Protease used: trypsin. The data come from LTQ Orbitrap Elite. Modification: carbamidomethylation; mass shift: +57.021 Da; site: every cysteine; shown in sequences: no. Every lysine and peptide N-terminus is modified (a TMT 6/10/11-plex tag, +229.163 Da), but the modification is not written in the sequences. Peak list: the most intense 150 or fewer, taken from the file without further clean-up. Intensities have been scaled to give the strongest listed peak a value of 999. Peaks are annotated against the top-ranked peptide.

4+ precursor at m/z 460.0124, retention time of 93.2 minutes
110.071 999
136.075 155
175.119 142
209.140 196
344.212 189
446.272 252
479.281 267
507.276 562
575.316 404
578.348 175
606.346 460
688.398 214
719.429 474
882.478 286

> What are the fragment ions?
- 175.119: y1 +R
- 446.272: y4 +GTL
- 575.316: y5 +E
- 688.398: y6 +I
- 882.478: y8 +GH
- 344.212: b2 +GG
- 507.276: b3 +Y
- 606.346: b4 +V
- 719.429: b5 +L
- 479.281: a3
- 578.348: a4
- 110.071: imm. H
- 136.075: imm. Y

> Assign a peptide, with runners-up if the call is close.
GGYVLHVGHIEGTLR
Conf.: confident

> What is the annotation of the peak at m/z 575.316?
m/z 575.316 is due to y5, that is, the last 5 residues (EGTLR), charge 1+.

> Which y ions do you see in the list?
y1, y4, y5, y6 and y8.

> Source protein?
Alanine--tRNA ligase (MGAL_10B044432, A0A8B6C9A5), residues 566 to 580.

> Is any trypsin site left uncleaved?
No, none.